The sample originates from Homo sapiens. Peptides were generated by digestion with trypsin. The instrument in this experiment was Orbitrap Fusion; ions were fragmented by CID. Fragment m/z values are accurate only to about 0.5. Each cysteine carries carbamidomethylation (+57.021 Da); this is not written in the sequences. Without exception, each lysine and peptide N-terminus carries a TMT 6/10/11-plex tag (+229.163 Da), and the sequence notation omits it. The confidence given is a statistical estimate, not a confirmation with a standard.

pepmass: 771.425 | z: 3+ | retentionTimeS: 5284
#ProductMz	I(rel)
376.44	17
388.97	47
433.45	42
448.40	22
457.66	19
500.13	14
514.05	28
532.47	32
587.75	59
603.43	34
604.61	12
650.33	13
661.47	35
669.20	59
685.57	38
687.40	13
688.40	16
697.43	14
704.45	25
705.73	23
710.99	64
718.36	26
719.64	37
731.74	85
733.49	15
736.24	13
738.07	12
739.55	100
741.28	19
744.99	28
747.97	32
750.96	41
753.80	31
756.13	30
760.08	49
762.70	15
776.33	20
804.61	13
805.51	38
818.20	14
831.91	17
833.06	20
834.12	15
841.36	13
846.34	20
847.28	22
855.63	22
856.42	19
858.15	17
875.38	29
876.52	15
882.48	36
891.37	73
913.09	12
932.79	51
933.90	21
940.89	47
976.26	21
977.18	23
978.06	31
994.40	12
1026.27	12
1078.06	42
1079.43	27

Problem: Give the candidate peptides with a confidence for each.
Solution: QRFDHIFYTGNTAVGK
Confidence in the match: 99%

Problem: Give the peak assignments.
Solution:
- y1, 376.44
- b4^2, 388.97
- y2, 433.45
- b6^2, 514.05
- y3, 532.47
- y4, 603.43
- y4+i, 604.61
- b3, 661.47
- b8^2, 669.20
- y5, 704.45
- b9^2, 719.64
- b10^2, 747.97
- b12^2, 855.63
- b14^2, 940.89
- y15^2, 978.06

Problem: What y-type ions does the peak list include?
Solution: y1, y2, y3, y4, y5 and y15.

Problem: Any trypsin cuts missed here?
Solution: 1 found, after R2.

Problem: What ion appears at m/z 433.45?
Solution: Assignment for m/z 433.45: y2, i.e. the last 2 residues (GK), charge 1+.

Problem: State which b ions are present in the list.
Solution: b3, b4, b6, b8, b9, b10, b12 and b14.